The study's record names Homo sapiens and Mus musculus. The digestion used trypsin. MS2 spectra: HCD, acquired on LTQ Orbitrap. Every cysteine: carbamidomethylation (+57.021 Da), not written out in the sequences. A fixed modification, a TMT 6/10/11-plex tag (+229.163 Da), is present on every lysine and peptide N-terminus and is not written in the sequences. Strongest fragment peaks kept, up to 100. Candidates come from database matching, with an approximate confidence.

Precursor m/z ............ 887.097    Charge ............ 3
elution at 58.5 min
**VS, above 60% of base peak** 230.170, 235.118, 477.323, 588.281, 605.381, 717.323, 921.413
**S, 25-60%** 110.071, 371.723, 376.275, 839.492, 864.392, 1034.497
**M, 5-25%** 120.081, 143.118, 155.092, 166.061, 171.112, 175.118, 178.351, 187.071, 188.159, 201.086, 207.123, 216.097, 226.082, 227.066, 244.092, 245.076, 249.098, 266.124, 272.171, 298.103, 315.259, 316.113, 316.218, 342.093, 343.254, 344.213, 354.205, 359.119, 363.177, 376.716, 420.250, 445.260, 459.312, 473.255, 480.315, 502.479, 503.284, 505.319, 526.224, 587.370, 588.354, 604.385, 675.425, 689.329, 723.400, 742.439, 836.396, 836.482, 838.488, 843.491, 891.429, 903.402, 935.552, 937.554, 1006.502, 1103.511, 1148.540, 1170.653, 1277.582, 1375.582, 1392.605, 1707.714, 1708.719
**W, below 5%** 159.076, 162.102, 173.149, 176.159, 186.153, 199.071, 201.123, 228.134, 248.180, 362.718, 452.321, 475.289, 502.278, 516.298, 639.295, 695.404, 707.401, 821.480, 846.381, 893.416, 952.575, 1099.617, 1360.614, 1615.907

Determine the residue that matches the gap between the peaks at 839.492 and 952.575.
The residue matching the gap of 113.083 is leucine or isoleucine (L/I), residue mass 113.084.

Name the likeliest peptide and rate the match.
NEDEFGLNEDAEDLPHQTK (very strong, 99%)

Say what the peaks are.
110.071 = imm H; 120.081 = imm F; 143.118 = int(GL-CO); 159.076 = int(DA-CO); 171.112 = int(GL); 187.071 = int(DA); 201.086 = int(AE); 207.123 = int(PH-CO); 216.097 = int(NE-CO); 226.082 = int(NE-H2O); 227.066 = int(ED-H2O); 228.134 = int(LN); 230.170 = intact tag; 235.118 = int(PH); 244.092 = int(NE); 245.076 = int(ED); 266.124 = int(HQ); 298.103 = int(EDA-H2O); 316.113 = int(EDA); 316.218 = a1; 344.213 = b1; 359.119 = int(NED); 362.718 = y4-H2O++; 363.177 = int(PHQ); 371.723 = y4++; 376.275 = y1; 420.250 = y5++; 445.260 = a2; 459.312 = y2-H2O; 473.255 = b2; 477.323 = y2; 587.370 = y3-H2O; 588.281 = b3; 588.354 = y3-NH3; 605.381 = y3; 689.329 = a4; 717.323 = b4; 742.439 = y4; 821.480 = y5-H2O; 836.396 = a5; 839.492 = y5; 846.381 = b5-H2O; 864.392 = b5; 893.416 = a6; 903.402 = b6-H2O; 921.413 = b6; 935.552 = y6-NH3; 952.575 = y6; 1006.502 = a7; 1034.497 = b7; 1148.540 = b8; 1277.582 = b9; 1375.582 = b10-NH3; 1392.605 = b10; 1707.714 = b13; 1708.719 = b13 iso1